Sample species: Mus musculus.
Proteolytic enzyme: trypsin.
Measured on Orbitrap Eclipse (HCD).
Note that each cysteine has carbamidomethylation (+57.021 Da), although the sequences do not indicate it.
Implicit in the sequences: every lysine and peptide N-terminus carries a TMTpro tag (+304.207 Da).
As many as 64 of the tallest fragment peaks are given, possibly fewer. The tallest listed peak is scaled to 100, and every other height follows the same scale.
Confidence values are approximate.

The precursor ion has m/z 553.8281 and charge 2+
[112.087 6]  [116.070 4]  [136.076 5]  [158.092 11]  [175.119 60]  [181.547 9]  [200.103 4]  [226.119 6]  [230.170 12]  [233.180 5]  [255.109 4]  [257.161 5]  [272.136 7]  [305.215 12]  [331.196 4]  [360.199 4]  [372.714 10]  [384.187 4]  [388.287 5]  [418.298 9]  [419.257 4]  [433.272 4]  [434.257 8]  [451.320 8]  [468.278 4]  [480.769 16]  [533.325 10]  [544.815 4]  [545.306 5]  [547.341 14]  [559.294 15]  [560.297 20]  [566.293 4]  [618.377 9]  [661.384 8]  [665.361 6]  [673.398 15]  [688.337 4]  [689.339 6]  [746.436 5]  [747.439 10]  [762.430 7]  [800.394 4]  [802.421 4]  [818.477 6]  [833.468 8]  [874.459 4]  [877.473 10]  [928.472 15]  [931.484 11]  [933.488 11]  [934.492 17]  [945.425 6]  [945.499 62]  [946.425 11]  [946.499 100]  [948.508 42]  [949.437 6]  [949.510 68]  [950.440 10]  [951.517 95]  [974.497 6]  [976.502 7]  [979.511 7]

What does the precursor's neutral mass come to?
The neutral mass is 1105.642 Da, from (m/z − 1.00728) × 2.

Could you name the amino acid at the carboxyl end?
R, that is, arginine.

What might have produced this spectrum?
1. EVQTAVR 0.95

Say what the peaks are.
112.087,imm R-NH3
158.092,y1-NH3
175.119,y1
257.161,y2-NH3
305.215,intact tag
434.257,b1
533.325,b2
661.384,b3
673.398,y6
762.430,b4
833.468,b5
Likely interfering peptide: LEAQANR, 2+, precursor 553.32. Ions: y3 360.199, b2 547.341, y5 559.294, b3 618.377, y6 688.337, b4 746.436